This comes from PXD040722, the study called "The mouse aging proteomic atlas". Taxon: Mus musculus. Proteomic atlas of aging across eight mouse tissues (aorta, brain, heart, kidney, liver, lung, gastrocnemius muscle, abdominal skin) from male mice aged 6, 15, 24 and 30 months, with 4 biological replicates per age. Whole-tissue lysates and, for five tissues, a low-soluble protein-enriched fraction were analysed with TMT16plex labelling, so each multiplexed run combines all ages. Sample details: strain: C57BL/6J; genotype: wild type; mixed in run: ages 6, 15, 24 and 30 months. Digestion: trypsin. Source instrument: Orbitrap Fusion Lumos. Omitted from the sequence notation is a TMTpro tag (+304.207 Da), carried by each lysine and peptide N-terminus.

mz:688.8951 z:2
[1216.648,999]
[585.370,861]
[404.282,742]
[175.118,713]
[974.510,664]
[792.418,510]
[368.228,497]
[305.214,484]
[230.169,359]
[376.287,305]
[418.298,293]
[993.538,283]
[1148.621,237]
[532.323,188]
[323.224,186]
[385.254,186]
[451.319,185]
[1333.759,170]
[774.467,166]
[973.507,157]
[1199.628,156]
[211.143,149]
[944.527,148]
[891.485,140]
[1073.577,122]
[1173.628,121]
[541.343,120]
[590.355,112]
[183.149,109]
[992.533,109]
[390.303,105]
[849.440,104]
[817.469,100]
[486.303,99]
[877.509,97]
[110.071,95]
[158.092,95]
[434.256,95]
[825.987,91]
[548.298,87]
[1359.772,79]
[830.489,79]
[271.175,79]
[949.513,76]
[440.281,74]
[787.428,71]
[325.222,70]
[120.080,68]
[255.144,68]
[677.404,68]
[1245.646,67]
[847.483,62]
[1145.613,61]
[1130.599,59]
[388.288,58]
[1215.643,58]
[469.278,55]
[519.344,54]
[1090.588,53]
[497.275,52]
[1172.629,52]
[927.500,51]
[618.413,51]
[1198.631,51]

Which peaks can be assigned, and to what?
y1-NH3+ 158.092; y1+ 175.118; PL-CO internal 183.149; PL internal 211.143; y2-NH3+ 271.175; cleaved tag 305.214; y3-NH3+ 368.228; a1+ 376.287; y3+ 385.254; b1+ 404.282; y4-NH3+ 469.278; y4+ 486.303; y5+ 585.370; b2+ 590.355; y7+ 787.428; b4+ 792.418; b5+ 891.485; y8+ 973.507; b6+ 992.533

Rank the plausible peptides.
1. VWSDVTPLR - firm

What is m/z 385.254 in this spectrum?
m/z 385.254: y3+, the last 3 residues (PLR), charge 1+.

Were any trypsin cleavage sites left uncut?
No missed cleavages.

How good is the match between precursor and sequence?
-2.0 ppm, based on a calculated m/z of 688.8965.

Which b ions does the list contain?
b1, b2, b4, b5 and b6.